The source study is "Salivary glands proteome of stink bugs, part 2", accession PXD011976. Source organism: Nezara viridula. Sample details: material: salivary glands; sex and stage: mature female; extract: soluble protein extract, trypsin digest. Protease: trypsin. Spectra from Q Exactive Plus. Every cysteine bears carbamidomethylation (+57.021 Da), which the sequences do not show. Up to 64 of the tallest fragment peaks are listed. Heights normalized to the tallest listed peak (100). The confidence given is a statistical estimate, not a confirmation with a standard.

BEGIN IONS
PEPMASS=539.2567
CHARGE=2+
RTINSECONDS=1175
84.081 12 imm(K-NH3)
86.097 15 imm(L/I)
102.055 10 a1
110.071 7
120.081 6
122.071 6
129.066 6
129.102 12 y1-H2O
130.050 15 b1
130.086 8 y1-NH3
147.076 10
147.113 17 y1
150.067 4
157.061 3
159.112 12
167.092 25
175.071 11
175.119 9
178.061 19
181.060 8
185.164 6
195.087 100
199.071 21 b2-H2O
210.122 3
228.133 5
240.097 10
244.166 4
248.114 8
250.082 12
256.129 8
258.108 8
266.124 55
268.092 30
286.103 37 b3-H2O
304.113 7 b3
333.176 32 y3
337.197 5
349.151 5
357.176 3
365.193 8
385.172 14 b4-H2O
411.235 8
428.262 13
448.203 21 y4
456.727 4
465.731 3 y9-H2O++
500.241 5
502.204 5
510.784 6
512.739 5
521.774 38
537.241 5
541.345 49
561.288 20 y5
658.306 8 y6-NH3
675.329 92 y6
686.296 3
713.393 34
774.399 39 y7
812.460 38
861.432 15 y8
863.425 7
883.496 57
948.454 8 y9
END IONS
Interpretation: [Acetyl]-SSSVNLDGEK [high, 99%]
Molecular formula: C43H72N12O20
Calculated mass: 1076.4986 Da
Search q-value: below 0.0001
Taxon: Nezara viridula
Precursor neutral mass: 1076.499 Da